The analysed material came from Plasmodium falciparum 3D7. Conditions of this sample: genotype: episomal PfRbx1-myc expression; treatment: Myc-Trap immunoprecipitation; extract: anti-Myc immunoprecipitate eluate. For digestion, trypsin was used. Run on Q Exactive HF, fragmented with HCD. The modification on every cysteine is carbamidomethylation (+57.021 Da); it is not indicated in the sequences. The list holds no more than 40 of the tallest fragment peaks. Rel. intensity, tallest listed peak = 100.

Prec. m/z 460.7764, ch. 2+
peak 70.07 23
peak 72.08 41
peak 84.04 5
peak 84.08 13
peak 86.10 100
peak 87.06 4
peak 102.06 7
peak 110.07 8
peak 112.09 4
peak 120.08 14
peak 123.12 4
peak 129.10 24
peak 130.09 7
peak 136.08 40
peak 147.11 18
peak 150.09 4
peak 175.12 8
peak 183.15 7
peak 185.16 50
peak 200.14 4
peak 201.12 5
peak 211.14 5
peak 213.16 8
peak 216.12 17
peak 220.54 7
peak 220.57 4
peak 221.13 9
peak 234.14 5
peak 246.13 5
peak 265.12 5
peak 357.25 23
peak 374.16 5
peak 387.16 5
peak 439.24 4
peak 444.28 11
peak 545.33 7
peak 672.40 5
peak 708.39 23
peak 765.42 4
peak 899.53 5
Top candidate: VIYTSPIK, high
Chemical formula: C44H73N9O12 | Theoretical neutral mass: 919.5379 Da | Mass error: +0.4 ppm | Share of listed intensity explained: 74% | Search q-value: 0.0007 | From protein: ATP-dependent RNA helicase, putative (PF3D7_0602100, C6KSM1) | Protein positions: 300-307 | Species: Plasmodium falciparum | Measured neutral mass: 919.538 Da
Fragment assignments: imm P (70.07), imm V (72.08), imm K-NH3 (84.08), imm L/I (86.10), y1-H2O (129.10), y1-NH3 (130.09), imm Y (136.08), y1 (147.11), internal-PI-CO (183.15), a2 (185.16), internal-PI (211.14), b2 (213.16), internal-YT (265.12), y3 (357.25), y4 (444.28), y5 (545.33), y6 (708.39)